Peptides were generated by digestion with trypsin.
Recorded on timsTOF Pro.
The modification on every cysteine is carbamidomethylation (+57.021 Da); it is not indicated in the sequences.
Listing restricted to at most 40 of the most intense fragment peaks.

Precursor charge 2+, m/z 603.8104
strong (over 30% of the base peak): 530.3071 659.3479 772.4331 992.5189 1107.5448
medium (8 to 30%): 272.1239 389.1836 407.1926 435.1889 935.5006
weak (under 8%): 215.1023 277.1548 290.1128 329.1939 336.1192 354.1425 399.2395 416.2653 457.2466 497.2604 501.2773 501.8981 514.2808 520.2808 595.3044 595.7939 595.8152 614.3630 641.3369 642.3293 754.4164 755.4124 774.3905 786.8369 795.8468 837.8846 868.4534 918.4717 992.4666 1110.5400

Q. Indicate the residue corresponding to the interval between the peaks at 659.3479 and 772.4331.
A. That is a gap of 113.0852, so it matches leucine or isoleucine (L/I) (residue mass 113.0841).

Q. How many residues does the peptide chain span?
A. 10 residues long.

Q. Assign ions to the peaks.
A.
- 416.2653: y3 +QLR
- 530.3071: y4 +N
- 659.3479: y5 +E
- 772.4331: y6 +L
- 935.5006: y7 +Y
- 992.5189: y8 +G
- 1107.5448: y9 +D
- 215.1023: b2 +VD
- 272.1239: b3 +G
- 435.1889: b4 +Y
- 399.2395: y3-NH3
- 641.3369: y5-H2O
- 642.3293: y5-NH3
- 754.4164: y6-H2O
- 755.4124: y6-NH3
- 918.4717: y7-NH3
- 407.1926: a4
- 595.3044: p-NH3++
- 277.1548: int YL
- 336.1192: int DGY

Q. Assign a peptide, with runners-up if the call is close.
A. VDGYLENQLR, confident, 99%

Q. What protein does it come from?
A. Cytochrome P450 (EDS130_LOCUS6706, A0A813VCW7, Adineta ricciae), residues 173 to 182; number of other genes with the same peptide: 12.